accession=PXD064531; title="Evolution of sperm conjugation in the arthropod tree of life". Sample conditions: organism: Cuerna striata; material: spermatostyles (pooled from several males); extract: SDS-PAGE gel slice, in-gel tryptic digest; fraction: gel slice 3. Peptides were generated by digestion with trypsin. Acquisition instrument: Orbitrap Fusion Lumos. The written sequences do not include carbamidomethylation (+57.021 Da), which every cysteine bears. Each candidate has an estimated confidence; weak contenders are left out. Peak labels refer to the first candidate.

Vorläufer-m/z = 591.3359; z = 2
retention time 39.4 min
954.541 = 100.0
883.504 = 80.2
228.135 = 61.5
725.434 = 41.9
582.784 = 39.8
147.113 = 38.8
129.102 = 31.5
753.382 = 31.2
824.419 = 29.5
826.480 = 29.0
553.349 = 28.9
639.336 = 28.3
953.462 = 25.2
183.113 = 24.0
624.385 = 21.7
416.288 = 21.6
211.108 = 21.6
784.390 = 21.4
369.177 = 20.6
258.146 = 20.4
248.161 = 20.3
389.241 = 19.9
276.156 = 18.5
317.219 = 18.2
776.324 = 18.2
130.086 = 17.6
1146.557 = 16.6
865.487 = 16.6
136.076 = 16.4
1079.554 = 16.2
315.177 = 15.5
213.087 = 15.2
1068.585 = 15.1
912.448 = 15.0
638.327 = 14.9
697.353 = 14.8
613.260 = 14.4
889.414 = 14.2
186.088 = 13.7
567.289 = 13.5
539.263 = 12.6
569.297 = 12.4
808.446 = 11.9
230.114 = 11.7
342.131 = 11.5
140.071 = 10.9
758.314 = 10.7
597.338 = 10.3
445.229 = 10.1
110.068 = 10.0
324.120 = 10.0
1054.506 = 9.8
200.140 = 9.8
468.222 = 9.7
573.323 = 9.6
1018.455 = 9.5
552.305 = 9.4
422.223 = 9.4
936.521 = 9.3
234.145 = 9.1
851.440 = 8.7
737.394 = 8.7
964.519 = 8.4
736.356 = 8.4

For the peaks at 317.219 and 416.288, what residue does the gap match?
Peak-to-peak difference 99.069; matches valine (V), residue mass 99.068.

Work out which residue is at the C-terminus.
K (lysine).

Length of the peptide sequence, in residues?
Residues: 12.

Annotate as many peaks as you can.
y1: 147.113
y3: 317.219
y4: 416.288
y5: 553.349
y6: 624.385
y7: 725.434
y8: 826.480
y9: 883.504
y10: 954.541
y11: 1068.585
b2: 228.135
y1-H2O: 129.102
y1-NH3: 130.086
y9-H2O: 865.487
y10-H2O: 936.521
b2-NH3: 211.108
a2: 200.140
int(NA): 186.088

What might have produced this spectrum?
LNAGTTAHVGLK (confidence 99%)
Probable co-eluting peptide: QTEANSYLEK/2 at m/z 591.79, with b2 230.114, y2 276.156, y3 389.241, y4 552.305, y5 639.336, y6 753.382, y7 824.419, y8 953.462, y9 1054.506